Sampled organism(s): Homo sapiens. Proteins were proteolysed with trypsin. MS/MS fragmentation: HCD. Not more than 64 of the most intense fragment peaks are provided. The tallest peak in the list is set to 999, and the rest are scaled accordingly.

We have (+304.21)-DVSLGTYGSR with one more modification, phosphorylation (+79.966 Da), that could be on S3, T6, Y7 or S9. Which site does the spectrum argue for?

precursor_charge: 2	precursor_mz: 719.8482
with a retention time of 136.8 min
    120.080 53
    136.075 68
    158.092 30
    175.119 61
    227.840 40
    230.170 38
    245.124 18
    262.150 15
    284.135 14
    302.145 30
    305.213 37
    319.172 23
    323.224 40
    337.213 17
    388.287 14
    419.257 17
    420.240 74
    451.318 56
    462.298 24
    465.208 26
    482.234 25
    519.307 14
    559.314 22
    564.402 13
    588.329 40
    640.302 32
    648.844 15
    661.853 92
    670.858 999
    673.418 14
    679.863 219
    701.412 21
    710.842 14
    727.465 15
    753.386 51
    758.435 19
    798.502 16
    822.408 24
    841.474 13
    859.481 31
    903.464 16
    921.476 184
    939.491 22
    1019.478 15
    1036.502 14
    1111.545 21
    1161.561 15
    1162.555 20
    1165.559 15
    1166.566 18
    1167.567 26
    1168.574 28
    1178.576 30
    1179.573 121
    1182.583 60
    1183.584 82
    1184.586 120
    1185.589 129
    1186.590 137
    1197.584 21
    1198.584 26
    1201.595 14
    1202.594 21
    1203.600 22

It is S3, and not T6, that fits y6 at 640.302 and y7 at 753.386. Putting the modification on S3 matches y4 at 482.234, y6 at 640.302 and y7 at 753.386; putting it on Y7 does not. There is a fit between y4 at 482.234, y6 at 640.302 and y7 at 753.386 and S3, and none between y4 at 482.234, y6 at 640.302 and y7 at 753.386 and S9. site: S3 | peptide: (+304.21)-DVS(+79.97)LGTYGSR.

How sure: secure
Identified fragments: 670.858 (p-H3PO4^2), 921.476 (y9-H3PO4), 420.240 (b1), 136.075 (immonium Y), 175.119 (y1), 753.386 (y7), 588.329 (b3-H3PO4), 305.213 (intact tag), 640.302 (y6), 859.481 (b6-H3PO4), 158.092 (y1-NH3), 302.145 (y3-NH3), 465.208 (y4-NH3), 482.234 (y4), 822.408 (y8-H3PO4), 319.172 (y3), 701.412 (b4-H3PO4), 758.435 (b5-H3PO4), 245.124 (y2-NH3), 262.150 (y2), 519.307 (b2), 710.842 (p-H2O^2)